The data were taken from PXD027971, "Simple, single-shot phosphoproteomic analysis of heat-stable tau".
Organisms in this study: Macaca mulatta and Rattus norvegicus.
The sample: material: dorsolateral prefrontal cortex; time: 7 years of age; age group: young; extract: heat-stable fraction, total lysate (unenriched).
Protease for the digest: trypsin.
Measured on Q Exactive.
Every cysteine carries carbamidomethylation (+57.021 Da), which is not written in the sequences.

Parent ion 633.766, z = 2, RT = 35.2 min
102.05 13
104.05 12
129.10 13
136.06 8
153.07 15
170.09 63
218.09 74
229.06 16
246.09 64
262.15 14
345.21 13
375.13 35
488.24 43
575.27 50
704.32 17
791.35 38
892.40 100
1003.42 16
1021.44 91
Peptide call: NMETSESPESR, 99%
Chemical formula: C48H79N15O23S; Theoretical neutral mass: 1265.5194 Da; Matched intensity: 84%; Backbone bonds with an ion: 7 of 10
Assignments: 262.15 = y(2), 488.24 = y(4), 575.27 = y(5), 704.32 = y(6), 791.35 = y(7), 892.40 = y(8), 1021.44 = y(9), 246.09 = b(2), 375.13 = b(3), 1003.42 = y(9)-H2O, 229.06 = b(2)-NH3, 218.09 = a(2), 102.05 = E immonium, 104.05 = M immonium